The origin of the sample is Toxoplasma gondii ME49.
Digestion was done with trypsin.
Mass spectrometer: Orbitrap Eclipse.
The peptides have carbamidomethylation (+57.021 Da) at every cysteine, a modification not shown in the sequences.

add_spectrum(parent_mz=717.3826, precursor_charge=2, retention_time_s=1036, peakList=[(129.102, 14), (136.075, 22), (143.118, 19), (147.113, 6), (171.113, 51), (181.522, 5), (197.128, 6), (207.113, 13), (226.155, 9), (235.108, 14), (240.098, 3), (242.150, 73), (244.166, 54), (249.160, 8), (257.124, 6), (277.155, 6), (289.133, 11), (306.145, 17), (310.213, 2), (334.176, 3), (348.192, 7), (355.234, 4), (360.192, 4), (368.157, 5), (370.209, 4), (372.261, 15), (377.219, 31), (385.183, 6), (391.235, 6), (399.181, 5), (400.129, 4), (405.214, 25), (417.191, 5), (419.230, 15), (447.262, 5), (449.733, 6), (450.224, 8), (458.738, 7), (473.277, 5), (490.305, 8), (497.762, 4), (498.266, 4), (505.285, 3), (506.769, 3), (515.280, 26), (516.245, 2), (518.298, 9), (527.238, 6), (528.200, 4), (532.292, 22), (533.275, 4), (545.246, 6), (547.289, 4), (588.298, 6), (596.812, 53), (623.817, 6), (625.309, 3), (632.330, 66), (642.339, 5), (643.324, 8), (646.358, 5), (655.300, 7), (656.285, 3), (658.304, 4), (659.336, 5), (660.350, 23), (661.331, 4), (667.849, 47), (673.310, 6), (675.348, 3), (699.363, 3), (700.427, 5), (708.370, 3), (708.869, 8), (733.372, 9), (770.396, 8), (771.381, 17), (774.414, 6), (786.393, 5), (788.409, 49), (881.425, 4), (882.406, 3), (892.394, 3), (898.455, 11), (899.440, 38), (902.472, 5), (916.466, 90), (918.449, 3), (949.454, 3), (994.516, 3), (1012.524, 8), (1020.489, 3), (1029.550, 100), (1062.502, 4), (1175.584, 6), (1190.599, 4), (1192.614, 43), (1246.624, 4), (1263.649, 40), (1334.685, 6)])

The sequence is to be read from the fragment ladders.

Precursor m/z 717.3826 at 2+ works out to 1432.751 Da neutral mass.

With water plus a proton (19.018) as the starting point, the y ladder from the C-terminus reads:
y1 147.113: +128.095 = K
y2 244.166: +97.053 = P
y3 372.261: +128.095 = K
y4 532.292: +160.031 = C(+57.02)
y5 660.350: +128.058 = Q
y6 788.409: +128.059 = Q
y7 916.466: +128.057 = Q
y8 1029.550: +113.084 = L/I
y9 1192.614: +163.064 = Y
y10 1263.649: +71.035 = A
y11 1334.685: +71.036 = A
Step from the final y ion to the whole peptide (MH+): 99.07 = V

The b ladder begins at 1.007 (a proton) and is read from the N-terminus:
b2 171.113: +170.106 = maybe A + V, or G + L/I; order not shown
b3 242.150: +71.037 = A
b4 405.214: +163.064 = Y
b5 518.298: +113.084 = L/I
b6 646.358: +128.060 = Q
b7 774.414: +128.056 = Q
b8 902.472: +128.058 = Q
b9 1062.502: +160.030 = C(+57.02)
b10 1190.599: +128.097 = K
MH+ minus water minus the last b ion: 225.15 = maybe K + P; order not shown

Matched peptide: VAAYLQQQCKPK. Calculated mass: 1432.750 Da. The ladders do not distinguish L from I.

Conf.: 99%
Identified fragments:
mz,ion
129.102,y1-H2O
136.075,Imm-Y
143.118,a2
147.113,y1
171.113,b2
207.113,int. AY-CO
226.155,y2-H2O
235.108,int. AY
242.150,b3
244.166,y2
249.160,int. YL-CO
257.124,int. QQ
277.155,int. YL
289.133,int. CK
306.145,int. AAY
348.192,int. AYL
355.234,y3-NH3
370.209,int. LQQ
372.261,y3
377.219,a4
385.183,int. QQQ
405.214,b4
417.191,int. QCK
419.230,int. AAYL
450.224,y7-NH3++
458.738,y7++
490.305,a5
498.266,int. LQQQ
506.769,y8-NH3++
515.280,y8++
518.298,b5
532.292,y4
533.275,int. YLQQ
588.298,y9-NH3++
596.812,y9++
623.817,y10-NH3++
632.330,y10++
643.324,y5-NH3
646.358,b6
659.336,y11-NH3++
660.350,y5
667.849,y11++
708.370,prec-H2O++
708.869,prec-NH3++
771.381,y6-NH3
774.414,b7
788.409,y6
899.440,y7-NH3
902.472,b8
916.466,y7
1012.524,y8-NH3
1029.550,y8
1062.502,b9
1175.584,y9-NH3
1190.599,b10
1192.614,y9
1246.624,y10-NH3
1263.649,y10
1334.685,y11